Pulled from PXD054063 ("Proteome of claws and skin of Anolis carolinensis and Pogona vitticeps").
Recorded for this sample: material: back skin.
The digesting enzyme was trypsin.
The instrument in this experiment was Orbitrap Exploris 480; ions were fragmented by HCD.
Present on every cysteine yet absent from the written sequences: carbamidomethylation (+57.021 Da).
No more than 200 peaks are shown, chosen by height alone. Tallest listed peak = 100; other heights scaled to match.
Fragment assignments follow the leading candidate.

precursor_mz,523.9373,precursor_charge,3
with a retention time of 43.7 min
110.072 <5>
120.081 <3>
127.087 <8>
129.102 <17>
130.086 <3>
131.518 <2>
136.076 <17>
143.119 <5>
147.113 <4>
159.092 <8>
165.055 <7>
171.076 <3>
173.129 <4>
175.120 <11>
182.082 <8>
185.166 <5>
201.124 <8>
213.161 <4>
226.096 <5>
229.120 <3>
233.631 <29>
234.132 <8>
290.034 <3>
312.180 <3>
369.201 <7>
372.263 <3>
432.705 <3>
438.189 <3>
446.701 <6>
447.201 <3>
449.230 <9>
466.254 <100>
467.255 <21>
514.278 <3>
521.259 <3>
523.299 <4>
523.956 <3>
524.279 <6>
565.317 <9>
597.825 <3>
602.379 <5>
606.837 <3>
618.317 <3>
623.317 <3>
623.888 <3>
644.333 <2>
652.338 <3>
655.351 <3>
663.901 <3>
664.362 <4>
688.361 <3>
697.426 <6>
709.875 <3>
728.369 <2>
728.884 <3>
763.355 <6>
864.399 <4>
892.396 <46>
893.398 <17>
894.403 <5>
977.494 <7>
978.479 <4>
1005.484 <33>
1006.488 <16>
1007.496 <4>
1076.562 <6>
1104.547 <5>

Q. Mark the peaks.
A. 175.120: y1, 312.180: y2, 369.201: y3, 466.254: y4, 233.631: y4++, 565.317: y5, 763.355: b6, 892.396: b7, 446.701: b7++, 1005.484: b8, 1104.547: b9, 449.230: y4-NH3, 438.189: b7-NH3++, 864.399: a7, 977.494: a8, 1076.562: a9, 185.166: internal LV-CO, 213.161: internal LV, 110.072: H immonium, 120.081: F immonium, 159.092: W immonium, 234.132: y4++ M+1, 447.201: b7++ M+1, 467.255: y4 M+1, 893.398: b7 M+1, 894.403: b7 M+2, 1006.488: b8 M+1, 1007.496: b8 M+2

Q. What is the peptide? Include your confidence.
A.
1. WFRGSEELVPGHR (confidence 0.99)

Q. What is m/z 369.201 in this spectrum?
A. At m/z 369.201: y3, corresponding to the last 3 residues (GHR), charge 1+.